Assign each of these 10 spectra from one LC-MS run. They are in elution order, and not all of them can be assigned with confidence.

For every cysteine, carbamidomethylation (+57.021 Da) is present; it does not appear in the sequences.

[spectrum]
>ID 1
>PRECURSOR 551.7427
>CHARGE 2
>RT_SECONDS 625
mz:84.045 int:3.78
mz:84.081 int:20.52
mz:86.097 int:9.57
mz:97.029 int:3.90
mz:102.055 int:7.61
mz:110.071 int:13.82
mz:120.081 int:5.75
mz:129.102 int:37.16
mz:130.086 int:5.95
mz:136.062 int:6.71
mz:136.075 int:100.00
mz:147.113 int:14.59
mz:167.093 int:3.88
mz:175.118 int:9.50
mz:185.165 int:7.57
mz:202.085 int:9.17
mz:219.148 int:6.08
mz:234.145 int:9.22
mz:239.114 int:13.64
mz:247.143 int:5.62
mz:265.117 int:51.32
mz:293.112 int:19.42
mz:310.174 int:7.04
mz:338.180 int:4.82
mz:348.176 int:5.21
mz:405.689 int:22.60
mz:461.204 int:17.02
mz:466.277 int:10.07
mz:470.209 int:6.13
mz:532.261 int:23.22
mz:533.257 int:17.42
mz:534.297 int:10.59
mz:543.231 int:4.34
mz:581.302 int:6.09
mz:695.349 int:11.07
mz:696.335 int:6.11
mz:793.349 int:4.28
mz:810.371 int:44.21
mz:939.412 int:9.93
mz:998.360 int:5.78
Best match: YEN[Deamidated]NDKYR - 85% or YENN[Deamidated]DKYR - 10%
Modified residues: deamidation on N3
Formula: C47H67N13O18
Backbone bonds with an ion: 7 of 7
Precursor neutral mass: 1101.471 Da
Identified fragments for the first candidate: immonium E-H2O at 84.045 | immonium K-NH3 at 84.081 | immonium E at 102.055 | immonium Y at 136.075 | y1 at 175.118 | a2 at 265.117 | b2 at 293.112 | y2 at 338.180 | y5++ at 348.176 | y6++ at 405.689 | y7-H2O++ at 461.204 | y3 at 466.277 | y7++ at 470.209 | prec-NH3++ at 543.231 | y4 at 581.302 | y5 at 695.349 | y6-NH3 at 793.349 | y6 at 810.371 | y7 at 939.412

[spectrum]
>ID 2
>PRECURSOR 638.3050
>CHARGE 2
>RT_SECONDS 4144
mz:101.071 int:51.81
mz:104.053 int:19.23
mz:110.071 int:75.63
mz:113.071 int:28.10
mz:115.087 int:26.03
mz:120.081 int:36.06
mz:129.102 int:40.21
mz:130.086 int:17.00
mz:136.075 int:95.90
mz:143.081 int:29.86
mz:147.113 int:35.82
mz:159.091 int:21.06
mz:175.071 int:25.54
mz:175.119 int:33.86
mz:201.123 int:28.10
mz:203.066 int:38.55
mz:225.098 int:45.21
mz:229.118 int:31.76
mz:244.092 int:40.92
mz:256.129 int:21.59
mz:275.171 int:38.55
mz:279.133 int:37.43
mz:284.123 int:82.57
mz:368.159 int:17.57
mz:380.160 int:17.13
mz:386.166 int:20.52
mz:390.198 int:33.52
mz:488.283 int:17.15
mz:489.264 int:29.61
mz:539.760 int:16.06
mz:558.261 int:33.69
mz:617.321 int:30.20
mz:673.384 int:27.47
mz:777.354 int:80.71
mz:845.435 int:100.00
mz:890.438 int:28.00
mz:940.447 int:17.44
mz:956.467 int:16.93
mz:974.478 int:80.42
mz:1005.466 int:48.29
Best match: DSVEGDALVN[Deamidated]GAK - 99%
Modified residues: deamidation on N10
Formula: C52H86N14O23
Backbone bonds with an ion: 8 of 12
Precursor neutral mass: 1274.595 Da
Identified fragments: y1-H2O at 129.102 | y1-NH3 at 130.086 | y1 at 147.113 | a2 at 175.071 | y2-NH3 at 201.123 | b2 at 203.066 | internal-GDA at 244.092 | y3 at 275.171 | b3-H2O at 284.123 | y4 at 390.198 | y5 at 489.264 | y7 at 673.384 | y9 at 845.435 | y10-H2O at 956.467 | y10 at 974.478

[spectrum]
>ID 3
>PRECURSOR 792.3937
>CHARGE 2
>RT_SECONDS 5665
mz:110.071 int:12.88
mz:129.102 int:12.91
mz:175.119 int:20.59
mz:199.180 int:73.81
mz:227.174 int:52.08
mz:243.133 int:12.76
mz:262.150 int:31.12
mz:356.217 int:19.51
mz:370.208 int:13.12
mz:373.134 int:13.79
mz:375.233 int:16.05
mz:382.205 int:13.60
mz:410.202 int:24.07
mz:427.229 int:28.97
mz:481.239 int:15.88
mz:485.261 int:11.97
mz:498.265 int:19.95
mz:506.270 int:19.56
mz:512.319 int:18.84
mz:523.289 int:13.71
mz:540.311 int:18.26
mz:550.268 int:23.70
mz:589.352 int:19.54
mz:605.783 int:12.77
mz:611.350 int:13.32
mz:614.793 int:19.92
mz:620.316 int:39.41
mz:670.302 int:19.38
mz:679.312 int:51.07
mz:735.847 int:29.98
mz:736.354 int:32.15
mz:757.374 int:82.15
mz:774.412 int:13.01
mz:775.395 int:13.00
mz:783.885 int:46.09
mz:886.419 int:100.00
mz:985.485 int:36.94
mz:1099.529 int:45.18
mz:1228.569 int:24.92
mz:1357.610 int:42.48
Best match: LLEENVEHNMISR - 99%
Modified residues: none
Formula: C66H110N20O23S
Backbone bonds with an ion: 12 of 12
Precursor neutral mass: 1582.773 Da
Identified fragments: immonium H at 110.071 | y1 at 175.119 | a2 at 199.180 | b2 at 227.174 | internal-LE at 243.133 | y2 at 262.150 | b3 at 356.217 | internal-EEN at 373.134 | y3 at 375.233 | b4 at 485.261 | y4 at 506.270 | y9++ at 550.268 | y10-H2O++ at 605.783 | y10++ at 614.793 | y5 at 620.316 | y11-H2O++ at 670.302 | y11++ at 679.312 | y12++ at 735.847 | y12++ isotope at 736.354 | y6 at 757.374 | prec-NH3++ at 783.885 | y7 at 886.419 | y8 at 985.485 | y9 at 1099.529 | y10 at 1228.569 | y11 at 1357.610

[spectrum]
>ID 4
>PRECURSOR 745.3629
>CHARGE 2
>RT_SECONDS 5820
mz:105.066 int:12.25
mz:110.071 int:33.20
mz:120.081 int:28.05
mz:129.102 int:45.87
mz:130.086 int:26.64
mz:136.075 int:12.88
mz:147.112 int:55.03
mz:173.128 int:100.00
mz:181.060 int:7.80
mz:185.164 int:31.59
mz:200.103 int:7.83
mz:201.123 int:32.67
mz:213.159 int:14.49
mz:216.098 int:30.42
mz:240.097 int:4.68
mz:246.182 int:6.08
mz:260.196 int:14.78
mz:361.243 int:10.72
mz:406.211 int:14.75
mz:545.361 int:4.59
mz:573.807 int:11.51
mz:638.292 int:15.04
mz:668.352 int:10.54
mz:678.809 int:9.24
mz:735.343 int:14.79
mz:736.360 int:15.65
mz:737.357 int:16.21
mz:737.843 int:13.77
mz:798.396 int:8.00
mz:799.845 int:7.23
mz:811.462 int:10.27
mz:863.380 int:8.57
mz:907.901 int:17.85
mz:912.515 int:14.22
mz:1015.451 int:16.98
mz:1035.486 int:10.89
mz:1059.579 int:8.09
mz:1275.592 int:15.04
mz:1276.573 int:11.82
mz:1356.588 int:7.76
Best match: GGNN[Deamidated]SFTHEALTLK - 45% or GGN[Deamidated]NSFTHEALTLK - 40%
Precursor neutral mass: 1488.711 Da
Identified fragments for the first candidate: immonium H at 110.071 | immonium F at 120.081 | y1-H2O at 129.102 | y1-NH3 at 130.086 | y1 at 147.112 | y2 at 260.196 | y3 at 361.243 | y5 at 545.361 | y10++ at 573.807 | prec-H2O++ at 736.360 | y7 at 811.462 | y8 at 912.515 | y9 at 1059.579

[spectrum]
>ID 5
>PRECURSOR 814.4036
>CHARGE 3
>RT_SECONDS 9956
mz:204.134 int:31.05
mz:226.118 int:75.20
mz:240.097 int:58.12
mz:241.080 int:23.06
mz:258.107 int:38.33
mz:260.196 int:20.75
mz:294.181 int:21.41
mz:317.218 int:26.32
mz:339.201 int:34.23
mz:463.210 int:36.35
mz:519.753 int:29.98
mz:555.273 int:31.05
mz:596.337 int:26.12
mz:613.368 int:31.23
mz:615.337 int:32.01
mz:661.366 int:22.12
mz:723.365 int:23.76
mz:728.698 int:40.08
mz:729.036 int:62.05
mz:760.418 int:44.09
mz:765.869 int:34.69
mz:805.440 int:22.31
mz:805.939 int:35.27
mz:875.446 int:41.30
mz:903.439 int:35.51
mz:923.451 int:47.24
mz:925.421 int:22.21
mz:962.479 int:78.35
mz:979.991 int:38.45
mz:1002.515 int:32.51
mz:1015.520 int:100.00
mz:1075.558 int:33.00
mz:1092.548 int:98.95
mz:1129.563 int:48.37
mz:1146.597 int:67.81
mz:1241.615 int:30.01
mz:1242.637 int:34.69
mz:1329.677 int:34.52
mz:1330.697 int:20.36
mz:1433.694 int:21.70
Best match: EQPQLTSTCHIAISN[Deamidated]SENLLGK - 90%
Modified residues: deamidation on N15
Formula: C102H169N29O38S
Backbone bonds with an ion: 10 of 21
Precursor neutral mass: 2440.189 Da
Identified fragments: y2 at 204.134 | internal-QP at 226.118 | b2-H2O at 240.097 | b2-NH3 at 241.080 | b2 at 258.107 | y3 at 317.218 | internal-PQL at 339.201 | y20+++ at 728.698 | y20+++ isotope at 729.036 | y7 at 760.418 | y8 at 875.446 | y17++ at 923.451 | y9 at 962.479 | y18++ at 979.991 | y10 at 1075.558 | y20++ at 1092.548 | y11-NH3 at 1129.563 | y11 at 1146.597

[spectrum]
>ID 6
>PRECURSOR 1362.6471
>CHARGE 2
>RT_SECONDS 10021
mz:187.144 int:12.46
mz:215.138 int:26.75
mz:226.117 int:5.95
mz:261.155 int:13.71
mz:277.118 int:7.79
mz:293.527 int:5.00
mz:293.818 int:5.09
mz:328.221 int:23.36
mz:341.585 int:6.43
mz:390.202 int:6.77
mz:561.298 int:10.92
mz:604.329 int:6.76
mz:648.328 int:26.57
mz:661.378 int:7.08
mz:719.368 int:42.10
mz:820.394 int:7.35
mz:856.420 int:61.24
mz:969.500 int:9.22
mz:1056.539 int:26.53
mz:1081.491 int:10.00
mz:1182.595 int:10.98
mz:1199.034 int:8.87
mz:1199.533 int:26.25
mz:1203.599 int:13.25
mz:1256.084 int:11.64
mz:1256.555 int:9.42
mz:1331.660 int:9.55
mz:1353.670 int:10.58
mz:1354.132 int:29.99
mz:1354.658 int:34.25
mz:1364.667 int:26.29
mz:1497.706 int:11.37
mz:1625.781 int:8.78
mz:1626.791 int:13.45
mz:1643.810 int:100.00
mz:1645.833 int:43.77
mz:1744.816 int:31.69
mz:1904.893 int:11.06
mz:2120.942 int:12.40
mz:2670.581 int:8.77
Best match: TLIFESECTPQSQFSIHASSNVNK - 99%
Modified residues: only the fixed ones
Formula: C117H182N32O41S
Backbone bonds with an ion: 15 of 23
Precursor neutral mass: 2723.280 Da
Identified fragments: a2 at 187.144 | b2 at 215.138 | internal-PQ at 226.117 | y2 at 261.155 | internal-FE at 277.118 | b3 at 328.221 | internal-IFE at 390.202 | y5 at 561.298 | b5 at 604.329 | y6 at 648.328 | y7 at 719.368 | b7 at 820.394 | y8 at 856.420 | y9 at 969.500 | y10 at 1056.539 | b9 at 1081.491 | y21++ at 1199.034 | y11 at 1203.599 | y12 at 1331.660 | prec-NH3++ at 1354.132 | y15-H2O at 1625.781 | y15-NH3 at 1626.791 | y15 at 1643.810 | y16 at 1744.816 | y17 at 1904.893 | y19 at 2120.942

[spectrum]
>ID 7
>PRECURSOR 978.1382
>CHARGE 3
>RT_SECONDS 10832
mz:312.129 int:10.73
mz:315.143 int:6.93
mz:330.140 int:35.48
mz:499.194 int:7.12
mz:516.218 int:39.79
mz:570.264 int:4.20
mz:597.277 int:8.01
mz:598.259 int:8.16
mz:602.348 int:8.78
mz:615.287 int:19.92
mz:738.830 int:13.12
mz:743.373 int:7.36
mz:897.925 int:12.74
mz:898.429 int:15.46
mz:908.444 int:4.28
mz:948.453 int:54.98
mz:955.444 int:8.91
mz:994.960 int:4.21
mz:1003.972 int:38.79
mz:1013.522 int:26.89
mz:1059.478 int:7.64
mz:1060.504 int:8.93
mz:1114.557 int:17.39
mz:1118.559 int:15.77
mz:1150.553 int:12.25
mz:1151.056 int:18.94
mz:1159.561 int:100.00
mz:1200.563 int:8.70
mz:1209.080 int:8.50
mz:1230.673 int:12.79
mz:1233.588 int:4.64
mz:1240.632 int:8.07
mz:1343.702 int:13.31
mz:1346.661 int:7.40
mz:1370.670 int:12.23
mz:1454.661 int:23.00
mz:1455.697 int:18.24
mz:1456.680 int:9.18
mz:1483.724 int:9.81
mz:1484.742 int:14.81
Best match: NSQWVPTLPN[Deamidated]SSHHLDAVPCSTTINR - 90%
Modified residues: deamidation on N10
Formula: C125H194N38O42S
Backbone bonds with an ion: 12 of 25
Precursor neutral mass: 2931.393 Da
Identified fragments: b3-H2O at 312.129 | internal-QW at 315.143 | b3 at 330.140 | b4-NH3 at 499.194 | b4 at 516.218 | b5-H2O at 597.277 | b5-NH3 at 598.259 | b5 at 615.287 | y16++ at 897.925 | y16++ isotope at 898.429 | y8 at 948.453 | y17++ at 955.444 | y18-H2O++ at 994.960 | y18++ at 1003.972 | y19++ at 1060.504 | y10 at 1118.559 | y21-H2O++ at 1150.553 | y21-NH3++ at 1151.056 | y21++ at 1159.561 | y22++ at 1209.080 | y11 at 1233.588 | y12 at 1346.661 | y13 at 1483.724

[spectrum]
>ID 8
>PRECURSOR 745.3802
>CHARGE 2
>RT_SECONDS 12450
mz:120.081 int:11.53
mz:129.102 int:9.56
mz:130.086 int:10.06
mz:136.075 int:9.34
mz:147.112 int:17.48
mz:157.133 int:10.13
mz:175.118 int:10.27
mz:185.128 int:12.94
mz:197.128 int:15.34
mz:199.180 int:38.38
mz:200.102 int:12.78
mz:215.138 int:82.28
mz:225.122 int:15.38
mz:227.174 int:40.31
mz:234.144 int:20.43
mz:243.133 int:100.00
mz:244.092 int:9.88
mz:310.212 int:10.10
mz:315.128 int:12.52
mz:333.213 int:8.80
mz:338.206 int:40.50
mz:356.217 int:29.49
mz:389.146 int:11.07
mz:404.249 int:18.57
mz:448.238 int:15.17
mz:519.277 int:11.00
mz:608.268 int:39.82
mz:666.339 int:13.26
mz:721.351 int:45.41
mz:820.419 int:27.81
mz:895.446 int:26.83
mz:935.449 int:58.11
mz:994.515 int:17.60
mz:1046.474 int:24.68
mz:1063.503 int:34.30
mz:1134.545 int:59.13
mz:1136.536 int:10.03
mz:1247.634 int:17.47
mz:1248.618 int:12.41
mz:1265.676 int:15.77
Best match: ELLAQDVLCDVSK - 99%
Modified residues: only the fixed ones
Formula: C63H108N16O23S
Backbone bonds with an ion: 11 of 12
Precursor neutral mass: 1488.746 Da
Identified fragments: y1-H2O at 129.102 | y1-NH3 at 130.086 | y1 at 147.112 | internal-LA-CO at 157.133 | internal-LA at 185.128 | internal-LL-CO at 199.180 | internal-AQ at 200.102 | a2 at 215.138 | b2-H2O at 225.122 | internal-LL at 227.174 | y2 at 234.144 | b2 at 243.133 | internal-QD at 244.092 | internal-AQD at 315.128 | y3 at 333.213 | b3-H2O at 338.206 | b3 at 356.217 | internal-LCD at 389.146 | y4 at 448.238 | y5 at 608.268 | y6 at 721.351 | y7 at 820.419 | y8 at 935.449 | y9-NH3 at 1046.474 | y9 at 1063.503 | y10 at 1134.545 | y11 at 1247.634

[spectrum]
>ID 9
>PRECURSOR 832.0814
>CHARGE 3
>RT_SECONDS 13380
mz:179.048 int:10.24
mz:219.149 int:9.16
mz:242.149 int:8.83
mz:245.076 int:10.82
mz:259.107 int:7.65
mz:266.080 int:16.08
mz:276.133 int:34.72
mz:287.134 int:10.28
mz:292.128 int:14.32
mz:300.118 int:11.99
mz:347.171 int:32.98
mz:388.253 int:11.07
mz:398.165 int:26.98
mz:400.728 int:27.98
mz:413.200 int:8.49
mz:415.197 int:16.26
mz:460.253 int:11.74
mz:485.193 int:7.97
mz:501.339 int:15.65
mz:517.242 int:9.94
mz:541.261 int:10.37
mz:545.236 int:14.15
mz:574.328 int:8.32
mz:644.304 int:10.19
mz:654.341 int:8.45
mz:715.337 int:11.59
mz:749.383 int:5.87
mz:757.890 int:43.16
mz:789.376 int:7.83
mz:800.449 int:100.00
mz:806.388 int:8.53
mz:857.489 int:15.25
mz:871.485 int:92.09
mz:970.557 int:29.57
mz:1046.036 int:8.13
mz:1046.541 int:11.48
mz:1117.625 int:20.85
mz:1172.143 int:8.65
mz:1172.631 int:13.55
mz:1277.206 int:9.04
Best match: FQALSMQSSPN[Deamidated]GQFVAPSDIQLK - 90% or FQALSMQSSPNGQ[Deamidated]FVAPSDIQLK - 10%
Modified residues: deamidation on N11
Formula: C110H172N28O36S
Backbone bonds with an ion: 11 of 22
Precursor neutral mass: 2493.222 Da
Identified fragments for the first candidate: internal-IQ at 242.149 | b2-NH3 at 259.107 | b2 at 276.133 | internal-SPN[Deamidated] at 300.118 | b3 at 347.171 | y3 at 388.253 | internal-PN[Deamidated]GQ at 398.165 | y7++ at 400.728 | internal-PSDI at 413.200 | b4 at 460.253 | y4 at 501.339 | internal-PSDIQ at 541.261 | internal-PN[Deamidated]GQF at 545.236 | internal-PN[Deamidated]GQFV at 644.304 | internal-PSDIQL at 654.341 | y14-NH3++ at 749.383 | y14++ at 757.890 | y7 at 800.449 | b7 at 806.388 | y8 at 871.485 | y9 at 970.557 | y10 at 1117.625

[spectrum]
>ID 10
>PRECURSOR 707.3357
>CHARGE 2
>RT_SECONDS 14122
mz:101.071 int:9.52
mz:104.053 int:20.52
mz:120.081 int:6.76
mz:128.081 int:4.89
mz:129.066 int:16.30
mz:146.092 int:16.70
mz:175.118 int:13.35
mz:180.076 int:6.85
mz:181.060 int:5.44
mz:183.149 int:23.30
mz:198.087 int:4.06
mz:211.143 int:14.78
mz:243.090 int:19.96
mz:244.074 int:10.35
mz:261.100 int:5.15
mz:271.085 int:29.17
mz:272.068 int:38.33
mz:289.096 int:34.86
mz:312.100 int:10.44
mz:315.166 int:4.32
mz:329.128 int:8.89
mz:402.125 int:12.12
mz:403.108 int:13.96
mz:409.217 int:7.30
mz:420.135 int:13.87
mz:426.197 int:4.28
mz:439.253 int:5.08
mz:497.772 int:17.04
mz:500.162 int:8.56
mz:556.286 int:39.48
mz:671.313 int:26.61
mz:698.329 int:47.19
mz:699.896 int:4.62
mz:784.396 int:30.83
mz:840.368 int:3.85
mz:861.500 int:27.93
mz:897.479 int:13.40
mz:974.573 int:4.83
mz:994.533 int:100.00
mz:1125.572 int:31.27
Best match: QCMPLLDFSFR - 99%
Modified residues: only the fixed ones
Formula: C63H96N16O17S2
Backbone bonds with an ion: 8 of 10
Precursor neutral mass: 1412.657 Da
Identified fragments: a1 at 101.071 | immonium M at 104.053 | immonium F at 120.081 | y1 at 175.118 | internal-PL-CO at 183.149 | internal-PL at 211.143 | a2 at 261.100 | b2-H2O at 271.085 | b2-NH3 at 272.068 | b2 at 289.096 | b3-H2O at 402.125 | b3-NH3 at 403.108 | y3 at 409.217 | b3 at 420.135 | internal-PLLD at 439.253 | y8++ at 497.772 | b4-NH3 at 500.162 | y4 at 556.286 | y5 at 671.313 | prec-H2O++ at 698.329 | y6 at 784.396 | b7-H2O at 840.368 | y7 at 897.479 | y8 at 994.533 | y9 at 1125.572

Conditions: The biological material was derived from Homo sapiens. Sample conditions: strain: K562; treatment: none (nuclear proteome); extract: nuclear extract, FASP digest; method: label-free, SAX fractionation; fraction: SAX pH 8. The protease here was trypsin. The fragmentation method was HCD.